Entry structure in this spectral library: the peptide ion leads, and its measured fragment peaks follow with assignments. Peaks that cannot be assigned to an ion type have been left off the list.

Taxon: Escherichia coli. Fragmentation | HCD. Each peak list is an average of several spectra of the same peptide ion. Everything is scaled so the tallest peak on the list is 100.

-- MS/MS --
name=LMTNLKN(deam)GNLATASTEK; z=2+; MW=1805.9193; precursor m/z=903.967
1106.532 100% <y11>
1234.627 53% <y12>
991.504 35% <y10>
781.905 27% <y15²⁺>
573.307 26% <b5>
895.463 25% <precursor-H2O²⁺ M+1>
217.137 25% <a2>
460.223 24% <b4>
464.235 24% <y4>
129.102 24% <y1-H2O>
245.132 23% <b2>
636.320 21% <y6>
216.098 21% <TN internal>
377.203 18% <y3>
535.273 18% <y5>
329.182 16% <TNL internal>
707.358 16% <y7>
545.312 15% <a5>
816.429 15% <b7>
147.113 15% <y1>
894.961 14% <precursor-H2O²⁺>
276.155 11% <y2>
1347.712 11% <y13>
1088.521 11% <y11-H2O>
442.212 10% <b4-H2O>
847.427 9% <y16²⁺>
258.145 9% <y2-H2O>
346.180 9% <b3>
556.283 8% <b5-NH3>
731.381 8% <y14²⁺>
130.086 7% <y1-NH3>
432.229 7% <a4>
820.440 7% <y8>
617.821 6% <y12²⁺>
Match probability: 0.99

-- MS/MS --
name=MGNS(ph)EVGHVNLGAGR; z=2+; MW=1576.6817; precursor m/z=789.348
740.361 100% <precursor-H3PO4²⁺>
880.475 40% <y9>
587.327 22% <y6>
686.395 16% <y7>
360.199 15% <y4>
979.545 13% <y10>
823.454 11% <y8>
646.329 10% <y13-H3PO4²⁺>
674.840 8% <y14-H3PO4²⁺>
589.308 8% <y12-H3PO4²⁺>
600.245 8% <b6-H3PO4>
501.176 7% <b5-H3PO4>
175.120 7% <y1>
473.283 7% <y5>
794.326 6% <b8-H3PO4>
232.141 5% <y2>
780.838 5% <precursor-NH3²⁺>
893.398 5% <b9-H3PO4>
303.112 3% <b3>
1108.586 3% <y11>
1177.598 3% <y12-H3PO4>
1120.518 3% <b11-H3PO4>
372.134 3% <b4-H3PO4>
892.299 2% <b8>
723.830 2% <y14²⁺>
303.178 2% <y3>
657.264 2% <b7-H3PO4>
1007.433 2% <b10-H3PO4>
Match probability: 0.99